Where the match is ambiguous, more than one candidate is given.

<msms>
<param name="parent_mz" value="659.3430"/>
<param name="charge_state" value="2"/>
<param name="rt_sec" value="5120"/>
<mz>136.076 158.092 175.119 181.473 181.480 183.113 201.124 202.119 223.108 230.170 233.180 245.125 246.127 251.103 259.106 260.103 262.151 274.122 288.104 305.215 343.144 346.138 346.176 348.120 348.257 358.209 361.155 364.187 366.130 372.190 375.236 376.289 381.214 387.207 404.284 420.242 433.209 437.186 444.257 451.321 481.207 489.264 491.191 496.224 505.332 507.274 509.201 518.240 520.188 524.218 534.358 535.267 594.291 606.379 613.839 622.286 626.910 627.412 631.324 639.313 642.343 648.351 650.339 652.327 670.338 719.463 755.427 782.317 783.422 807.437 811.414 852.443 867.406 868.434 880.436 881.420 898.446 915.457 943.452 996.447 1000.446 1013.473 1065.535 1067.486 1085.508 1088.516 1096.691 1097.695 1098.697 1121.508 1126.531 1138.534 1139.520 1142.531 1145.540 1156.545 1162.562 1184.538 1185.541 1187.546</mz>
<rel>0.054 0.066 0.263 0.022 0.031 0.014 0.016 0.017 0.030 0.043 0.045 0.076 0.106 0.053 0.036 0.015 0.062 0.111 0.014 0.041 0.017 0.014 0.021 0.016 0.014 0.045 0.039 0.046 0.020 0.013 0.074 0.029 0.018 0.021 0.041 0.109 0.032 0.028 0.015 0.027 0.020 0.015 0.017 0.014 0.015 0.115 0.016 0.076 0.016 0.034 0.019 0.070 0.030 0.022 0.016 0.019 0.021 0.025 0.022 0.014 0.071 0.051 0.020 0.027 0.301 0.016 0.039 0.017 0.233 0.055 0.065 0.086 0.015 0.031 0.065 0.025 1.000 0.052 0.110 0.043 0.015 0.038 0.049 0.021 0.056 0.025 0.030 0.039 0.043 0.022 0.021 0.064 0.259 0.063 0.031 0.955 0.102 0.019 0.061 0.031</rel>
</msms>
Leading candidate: [TMTpro]-DSYLC[Carbamidomethyl]LSR
P(correct): 0.99
Chemical formula: C50[13C]7H93N13[15N]2O18S; Precursor mass error: -0.4 ppm; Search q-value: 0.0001; Measured neutral mass: 1316.671 Da; Order not shown by the fragments: none
Ion assignments: 136.076: immonium Y | 158.092: y1-NH3 | 175.119: y1 | 183.113: internal LS-H2O | 201.124: internal LS | 223.108: internal SY-CO | 245.125: y2-NH3 | 246.127: internal LC[Carbamidomethyl]-CO | 251.103: internal SY | 262.151: y2 | 274.122: internal LC[Carbamidomethyl] | 305.215: intact tag | 343.144: internal C[Carbamidomethyl]LS-H2O | 346.176: internal SYL-H2O | 358.209: y3-NH3 | 361.155: internal C[Carbamidomethyl]LS | 364.187: internal SYL | 375.236: y3 | 387.207: internal LC[Carbamidomethyl]L | 420.242: b1 | 437.186: internal YLC[Carbamidomethyl] | 489.264: b2-H2O | 507.274: b2 | 518.240: y4-NH3 | 524.218: internal SYLC[Carbamidomethyl] | 535.267: y4 | 631.324: y5-NH3 | 642.343: a3 | 648.351: y5 | 650.339: prec-H2O++ | 652.327: b3-H2O | 670.338: b3 | 755.427: a4 | 783.422: b4 | 811.414: y6 | 880.436: y7-H2O | 881.420: y7-NH3 | 898.446: y7 | 915.457: a5 | 943.452: b5

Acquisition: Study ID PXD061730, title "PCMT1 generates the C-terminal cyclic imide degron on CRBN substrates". Organisms in this study: Homo sapiens and Mus musculus. Urea lysis, reduction and alkylation, methanol-chloroform precipitation, Lys-C/trypsin digestion, TMTpro 16-plex labelling, high-pH reverse-phase fractionation into 20 pooled fractions, LC-MS/MS on an Orbitrap Eclipse. Sample details: run type: fraction series; material: hippocampus; tmt channels: wild type and Crbn knockout mice (4 each); fraction: 7. Peptides were generated by digestion with trypsin. Instrument = Orbitrap Eclipse; fragmentation = HCD.